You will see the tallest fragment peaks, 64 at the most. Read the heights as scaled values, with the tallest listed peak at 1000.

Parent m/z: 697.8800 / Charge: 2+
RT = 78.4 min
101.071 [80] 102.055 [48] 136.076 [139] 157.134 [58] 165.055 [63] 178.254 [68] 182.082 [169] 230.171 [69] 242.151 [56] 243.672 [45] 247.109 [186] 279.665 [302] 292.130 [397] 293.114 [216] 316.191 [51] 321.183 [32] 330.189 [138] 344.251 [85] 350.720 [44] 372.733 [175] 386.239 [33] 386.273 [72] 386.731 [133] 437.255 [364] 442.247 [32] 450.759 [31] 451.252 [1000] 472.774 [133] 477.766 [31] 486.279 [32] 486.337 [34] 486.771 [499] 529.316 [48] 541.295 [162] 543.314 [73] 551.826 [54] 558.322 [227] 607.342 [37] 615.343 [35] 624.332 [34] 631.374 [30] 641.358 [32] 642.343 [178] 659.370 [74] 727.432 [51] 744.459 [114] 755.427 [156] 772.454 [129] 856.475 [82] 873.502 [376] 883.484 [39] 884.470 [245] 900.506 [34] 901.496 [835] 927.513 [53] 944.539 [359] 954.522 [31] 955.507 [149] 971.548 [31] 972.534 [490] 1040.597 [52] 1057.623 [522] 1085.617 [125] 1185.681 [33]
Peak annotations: 182.082 (y1) | 386.273 (b1) | 558.322 (b3) | 659.370 (b4) | 772.454 (b5) | 386.731 (b5(2+)) | 901.496 (b6) | 451.252 (b6(2+)) | 972.534 (b7) | 486.771 (b7(2+)) | 1085.617 (b8) | 543.314 (b8(2+)) | 607.342 (b9(2+)) | 292.130 (y2-H2O) | 293.114 (y2-NH3) | 541.295 (b3-NH3) | 641.358 (b4-H2O) | 642.343 (b4-NH3) | 755.427 (b5-NH3) | 883.484 (b6-H2O) | 884.470 (b6-NH3) | 442.247 (b6-H2O(2+)) | 954.522 (b7-H2O) | 955.507 (b7-NH3) | 477.766 (b7-H2O(2+)) | 631.374 (a4) | 744.459 (a5) | 873.502 (a6) | 944.539 (a7) | 1057.623 (a8) | 242.151 (int LQ) | 101.071 (immonium Q) | 102.055 (immonium E) | 136.076 (immonium Y) | 230.171 (whole tag)
Rank 1: (+229.16)-RGDTLEALQY, probability 99%
Molecular formula: C58[13C]4H100N15[15N]O20
Calculated monoisotopic mass: 1393.7404 Da
Precursor mass error: +3.6 ppm
Explained intensity: 75%
Protein: RNA-binding protein KhpB (khpB, B8G0L4)
Location: 107-116
Species: Desulfitobacterium hafniense
Observed mass: 1393.745 Da
Cleavage: one end was not made by the enzyme
Residues whose order the peaks leave open: G2-D3

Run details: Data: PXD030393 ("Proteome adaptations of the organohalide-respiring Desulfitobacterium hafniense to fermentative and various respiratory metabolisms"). This sample is of Desulfitobacterium hafniense DCB-2 origin. Experimental condition: strain: DCB-2; material: cells; extract: OFF-Gel peptide fraction; fraction: 01. The digest was prepared with trypsin. For these measurements the instrument was Orbitrap Fusion Lumos and fragmentation was done by HCD.